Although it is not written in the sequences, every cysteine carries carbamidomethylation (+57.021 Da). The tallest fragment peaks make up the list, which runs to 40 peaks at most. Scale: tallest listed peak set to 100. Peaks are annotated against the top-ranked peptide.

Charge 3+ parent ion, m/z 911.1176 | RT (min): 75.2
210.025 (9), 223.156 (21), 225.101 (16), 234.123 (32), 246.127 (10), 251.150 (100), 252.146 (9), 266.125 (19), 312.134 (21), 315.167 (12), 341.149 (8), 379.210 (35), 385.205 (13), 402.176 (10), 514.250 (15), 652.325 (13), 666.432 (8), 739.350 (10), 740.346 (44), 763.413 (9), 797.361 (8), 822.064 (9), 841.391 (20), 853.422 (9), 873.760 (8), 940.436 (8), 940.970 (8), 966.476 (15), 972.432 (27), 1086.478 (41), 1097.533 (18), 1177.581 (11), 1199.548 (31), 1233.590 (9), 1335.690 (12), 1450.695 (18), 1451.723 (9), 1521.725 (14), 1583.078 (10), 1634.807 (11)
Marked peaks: 223.16 -> a2 | 251.15 -> b2 | 266.13 -> internal HQ | 315.17 -> internal SIN | 379.21 -> b3 | 385.21 -> y3 | 514.25 -> y4 | 652.33 -> b5 | 739.35 -> b6 | 740.35 -> y6 | 841.39 -> y7 | 940.44 -> y16(2+) | 966.48 -> b8 | 972.43 -> y8 | 1086.48 -> y9 | 1097.53 -> b9 | 1199.55 -> y10 | 1335.69 -> y11 | 1450.70 -> y12 | 1521.73 -> y13 | 1634.81 -> y14
Shortlist:
1. IHQCISINMLADK(+8)LNMTPEEAER(+10) | 99%
PTMs: a heavy SILAC label on K13 and a heavy SILAC label on R23
Theoretical neutral mass: 2730.3258 Da
Mass error: +1.9 ppm
Cleavages seen: 17 of 22
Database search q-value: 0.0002
Protein's organism: Homo sapiens
Residues the ladder does not order: I1-H2, C4-I5, P18-E19, A21-R23

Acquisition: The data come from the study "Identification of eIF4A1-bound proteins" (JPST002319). The sample under study is from Homo sapiens. The study identifies proteins bound to the translation initiation factor eIF4A1 in HEK293 cells. Lysates from unlabelled naive cells and heavy-labelled cells expressing SBP-tagged eIF4A1 were subjected to streptavidin pulldown and pooled for a single SILAC LC-MS/MS analysis. Sample details: strain: HEK293; material: cells; extract: streptavidin pulldown; silac mix: light naive cells vs heavy SBP-tagged eIF4A1-expressing cells. Peptides were generated by digestion with trypsin. Measured on Q Exactive.